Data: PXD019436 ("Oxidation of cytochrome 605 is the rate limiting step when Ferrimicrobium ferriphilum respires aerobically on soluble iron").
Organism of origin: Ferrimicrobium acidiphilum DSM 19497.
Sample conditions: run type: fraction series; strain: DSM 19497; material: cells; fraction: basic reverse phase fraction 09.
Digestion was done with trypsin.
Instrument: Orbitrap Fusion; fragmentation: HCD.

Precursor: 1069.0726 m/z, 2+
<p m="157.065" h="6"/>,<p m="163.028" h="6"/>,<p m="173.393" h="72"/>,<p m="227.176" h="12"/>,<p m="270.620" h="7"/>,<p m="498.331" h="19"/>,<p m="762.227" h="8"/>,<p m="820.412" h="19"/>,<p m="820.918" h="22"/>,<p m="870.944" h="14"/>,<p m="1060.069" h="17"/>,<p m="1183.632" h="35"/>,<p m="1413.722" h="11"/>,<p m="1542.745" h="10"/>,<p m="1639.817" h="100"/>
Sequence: LLVATPEETPIEEALDLAGR
Confidence in the match: 90%
Theoretical neutral mass: 2136.1314 Da | Intensity explained: 69% | Protein match: Arsenical pump-driving ATPase (arsA3, A0A0D8FSW4) | Position in protein: 184-203 | Organism: Ferrimicrobium acidiphilum | Measured neutral mass: 2136.131 Da | Order not shown by the fragments: V3-A4, P6-E7, E8-T9, P10-R20
Matched peaks:
b2 227.176
b5 498.331
y15++ 820.412
y15++ isotope 820.918
y16++ 870.944
prec-H2O++ 1060.069
y11 1183.632
y13 1413.722
y15 1639.817